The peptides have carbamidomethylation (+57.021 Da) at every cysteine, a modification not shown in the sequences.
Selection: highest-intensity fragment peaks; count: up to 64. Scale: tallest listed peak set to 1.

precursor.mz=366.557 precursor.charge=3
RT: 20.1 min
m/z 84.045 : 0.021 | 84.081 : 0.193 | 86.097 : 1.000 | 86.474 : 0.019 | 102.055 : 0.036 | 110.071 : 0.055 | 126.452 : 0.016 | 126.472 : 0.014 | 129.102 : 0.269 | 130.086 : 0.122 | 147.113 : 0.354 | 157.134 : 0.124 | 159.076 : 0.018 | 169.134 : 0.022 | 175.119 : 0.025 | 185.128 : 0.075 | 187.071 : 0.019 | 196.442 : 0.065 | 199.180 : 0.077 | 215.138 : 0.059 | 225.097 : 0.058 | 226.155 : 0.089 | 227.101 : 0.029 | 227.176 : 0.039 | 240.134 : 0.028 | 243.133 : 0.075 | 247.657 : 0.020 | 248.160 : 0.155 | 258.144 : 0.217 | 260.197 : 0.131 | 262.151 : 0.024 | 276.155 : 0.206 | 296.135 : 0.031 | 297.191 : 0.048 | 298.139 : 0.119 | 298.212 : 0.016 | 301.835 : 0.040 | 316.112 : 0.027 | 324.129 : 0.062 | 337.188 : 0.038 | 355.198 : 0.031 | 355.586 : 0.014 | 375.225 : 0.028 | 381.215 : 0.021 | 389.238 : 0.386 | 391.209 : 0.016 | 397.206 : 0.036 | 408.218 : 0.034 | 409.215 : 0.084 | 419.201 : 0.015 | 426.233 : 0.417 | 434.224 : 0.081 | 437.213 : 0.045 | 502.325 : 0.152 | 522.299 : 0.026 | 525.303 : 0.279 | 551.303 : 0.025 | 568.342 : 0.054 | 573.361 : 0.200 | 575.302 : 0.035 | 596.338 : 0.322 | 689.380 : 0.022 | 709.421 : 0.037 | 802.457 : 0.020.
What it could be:
  KPEAVAIIEK (high, 99%)
Modified residues: none
Formula: C50H88N12O15
Theoretical neutral mass: 1096.6492 Da
Bonds covered: 8 of 9
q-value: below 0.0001
Peak assignments: 147.113 = y1; 276.155 = y2; 389.238 = y3; 502.325 = y4; 573.361 = y5; 226.155 = b2; 355.198 = b3; 426.233 = b4; 525.303 = b5; 596.338 = b6; 709.421 = b7; 129.102 = y1-H2O; 130.086 = y1-NH3; 258.144 = y2-H2O; 337.188 = b3-H2O; 568.342 = a6; 157.134 = internal AI-CO; 185.128 = internal AI; 199.180 = internal II-CO; 215.138 = internal IE-CO; 227.101 = internal PE; 227.176 = internal II; 243.133 = internal IE; 298.139 = internal PEA; 298.212 = internal AII; 397.206 = internal PEAV; 84.045 = immonium E-H2O; 84.081 = immonium K-NH3; 86.097 = immonium L/I; 102.055 = immonium E

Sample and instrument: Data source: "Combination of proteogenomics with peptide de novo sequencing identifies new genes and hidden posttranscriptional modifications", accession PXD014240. This sample is of Sordaria macrospora origin. Conditions of this sample: strain: R19027 (wild type); genotype: wild type; genome: PRJNA391581; material: mycelium; time: 7 days; medium: BMM liquid medium; method: trypsin digestion, pH 8. Digestion was done with trypsin.